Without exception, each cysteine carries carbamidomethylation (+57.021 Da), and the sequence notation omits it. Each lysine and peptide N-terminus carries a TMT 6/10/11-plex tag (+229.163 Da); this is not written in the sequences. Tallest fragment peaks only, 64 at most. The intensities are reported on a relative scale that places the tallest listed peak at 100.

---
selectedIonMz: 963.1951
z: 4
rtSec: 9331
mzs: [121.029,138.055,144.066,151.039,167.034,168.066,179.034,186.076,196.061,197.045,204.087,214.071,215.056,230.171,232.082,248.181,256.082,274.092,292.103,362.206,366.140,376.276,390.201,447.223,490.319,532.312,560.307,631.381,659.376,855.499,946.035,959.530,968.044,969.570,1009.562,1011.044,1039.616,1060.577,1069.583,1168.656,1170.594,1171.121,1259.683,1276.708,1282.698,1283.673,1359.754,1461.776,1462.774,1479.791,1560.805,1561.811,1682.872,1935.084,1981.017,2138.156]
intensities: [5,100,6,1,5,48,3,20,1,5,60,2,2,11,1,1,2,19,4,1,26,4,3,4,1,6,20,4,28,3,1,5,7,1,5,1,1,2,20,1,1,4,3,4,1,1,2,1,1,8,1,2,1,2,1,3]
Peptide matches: {"CGLVPVLAENYN[Glycan:HexNAc4Hex5NeuAc1]K selected as M+1": "90%"}
PTMs: an N-glycan of composition HexNAc4Hex5NeuAc1 on N12
Share of listed intensity explained: 86%
Bond coverage: 10 of 12
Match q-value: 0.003
Source protein: Serotransferrin (TF, P02787)
Location: 421-433
Neutral mass: 3848.751 Da (M+1 peak)
Labelled peaks: y1 = 376.28 | y2 = 490.32 | y9 = 1276.71 | b1 = 390.20 | b2 = 447.22 | b3 = 560.31 | b4 = 659.38 | b6 = 855.50 | b8 = 1039.62 | b9 = 1168.66 | b10 = 1282.70 | y9-NH3 = 1259.68 | a1 = 362.21 | a3 = 532.31 | a4 = 631.38 | HexNAc fragment = 138.06 | HexNAc fragment = 144.07 | HexNAc-2H2O = 168.07 | HexNAc-H2O = 186.08 | HexNAc = 204.09 | NeuAc-H2O = 274.09 | NeuAc = 292.10 | HexHexNAc = 366.14 | Y0^2 = 968.04 | Y1^2 = 1069.58 | Y2^2 = 1171.12 | Y0 = 1935.08 | Y1 = 2138.16 | cleaved tag = 230.17

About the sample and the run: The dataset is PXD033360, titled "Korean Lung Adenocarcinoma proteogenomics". Sample species: Homo sapiens. Sample details: material: lung tissue; clinical group: never-smoker lung adenocarcinoma without EGFR or ALK alteration; extract: tryptic peptides, high-pH reversed-phase fraction, global proteome; fraction: 3. Digestion protease: trypsin. Instrument = Q Exactive; fragmentation = HCD.